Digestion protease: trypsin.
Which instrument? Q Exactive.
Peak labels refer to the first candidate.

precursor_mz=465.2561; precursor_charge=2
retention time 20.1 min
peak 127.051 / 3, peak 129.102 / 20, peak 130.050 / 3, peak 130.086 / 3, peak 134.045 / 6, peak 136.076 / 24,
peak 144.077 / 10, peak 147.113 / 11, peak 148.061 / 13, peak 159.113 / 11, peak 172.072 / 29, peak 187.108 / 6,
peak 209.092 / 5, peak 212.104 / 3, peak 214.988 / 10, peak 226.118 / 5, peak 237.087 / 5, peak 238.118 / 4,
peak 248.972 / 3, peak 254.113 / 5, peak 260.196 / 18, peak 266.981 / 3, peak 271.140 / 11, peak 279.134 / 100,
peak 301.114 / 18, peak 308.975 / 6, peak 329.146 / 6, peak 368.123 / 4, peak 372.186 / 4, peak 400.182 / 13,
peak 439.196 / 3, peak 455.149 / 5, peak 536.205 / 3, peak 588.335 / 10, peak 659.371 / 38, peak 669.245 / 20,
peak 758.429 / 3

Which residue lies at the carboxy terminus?
That is lysine (K).

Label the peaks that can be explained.
y1 +K (147.113) | y2 +L (260.196) | y5 +NDV (588.335) | y6 +A (659.371) | b2 +NG (172.072) | b3 +V (271.140) | y1-18 (129.102) | y1-17 (130.086) | b3-17 (254.113) | b5-17 (439.196) | a2 (144.077) | int(AND) (301.114) | int(NDV) (329.146) | int(VAND) (400.182)

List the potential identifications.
{"NGVANDVLK": "confident, 99%"}

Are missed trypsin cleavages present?
Count: 0.